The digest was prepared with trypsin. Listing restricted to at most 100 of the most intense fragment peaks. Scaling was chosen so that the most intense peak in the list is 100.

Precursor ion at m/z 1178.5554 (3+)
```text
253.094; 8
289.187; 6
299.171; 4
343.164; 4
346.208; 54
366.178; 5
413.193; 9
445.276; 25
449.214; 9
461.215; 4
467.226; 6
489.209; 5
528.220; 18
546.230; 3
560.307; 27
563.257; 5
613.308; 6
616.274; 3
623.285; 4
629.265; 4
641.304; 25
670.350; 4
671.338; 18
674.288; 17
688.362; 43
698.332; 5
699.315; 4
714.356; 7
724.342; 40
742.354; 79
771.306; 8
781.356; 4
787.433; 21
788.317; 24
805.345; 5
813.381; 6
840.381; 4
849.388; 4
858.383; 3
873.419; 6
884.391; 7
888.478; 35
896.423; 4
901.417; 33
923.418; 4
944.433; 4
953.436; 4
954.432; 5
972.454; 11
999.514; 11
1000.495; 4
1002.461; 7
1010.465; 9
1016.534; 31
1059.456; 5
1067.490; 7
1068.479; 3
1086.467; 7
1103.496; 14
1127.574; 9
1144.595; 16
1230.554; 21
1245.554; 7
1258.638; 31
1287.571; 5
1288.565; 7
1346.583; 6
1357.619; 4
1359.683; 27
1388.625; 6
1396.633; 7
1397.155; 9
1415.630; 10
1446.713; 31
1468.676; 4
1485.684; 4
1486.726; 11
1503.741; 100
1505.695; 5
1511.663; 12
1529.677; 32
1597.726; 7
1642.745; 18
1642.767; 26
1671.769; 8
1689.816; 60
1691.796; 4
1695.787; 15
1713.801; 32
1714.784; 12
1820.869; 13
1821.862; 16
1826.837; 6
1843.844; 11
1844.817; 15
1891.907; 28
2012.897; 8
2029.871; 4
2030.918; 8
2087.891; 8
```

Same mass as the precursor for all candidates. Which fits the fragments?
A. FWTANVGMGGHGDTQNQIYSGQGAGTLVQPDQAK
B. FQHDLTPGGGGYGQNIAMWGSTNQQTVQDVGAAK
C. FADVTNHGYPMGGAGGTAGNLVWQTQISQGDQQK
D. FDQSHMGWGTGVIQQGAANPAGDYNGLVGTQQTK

Selected: B, FQHDLTPGGGGYGQNIAMWGSTNQQTVQDVGAAK.

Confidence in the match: high
Interpreted peaks:
- 1503.741: y15
- 742.354: b6
- 1689.816: y16
- 346.208: y4
- 688.362: y7
- 724.342: b6-18
- 888.478: y9
- 1713.801: b17
- 1529.677: b15
- 1258.638: y12
- 1016.534: y10
- 1446.713: y14
- 1891.907: y18
- 560.307: y6
- 1359.683: y13
- 1642.767: b16
- 641.304: b5
- 445.276: y5
- 1230.554: b12
- 787.433: y8
- 528.220: b4
- 671.338: y7-17
- 1144.595: y11
- 1821.862: y17 isotope
- 1695.787: b17-18
- 1844.817: b18
- 1820.869: y17
- 1511.663: b15-18
- 1486.726: y15-17
- 999.514: y10-17
- 1415.630: b14
- 413.193: b3
- 1127.574: y11-17
- 1010.465: b10
- 2030.918: b19
- 253.094: internal-HD
- 2012.897: b19-18
- 714.356: a6
- 1067.490: b11
- 1288.565: b13 isotope
- 289.187: y3
- 613.308: a5
- 467.226: internal-HDLT
- 1826.837: b18-18
- 1287.571: b13
- 366.178: internal-HDL
- 489.209: internal-PGGGGY
- 670.350: y7-18
- 896.423: b8
- 953.436: b9
- 623.285: b5-18
- 699.315: b14-18^2+
- 299.171: internal-NIA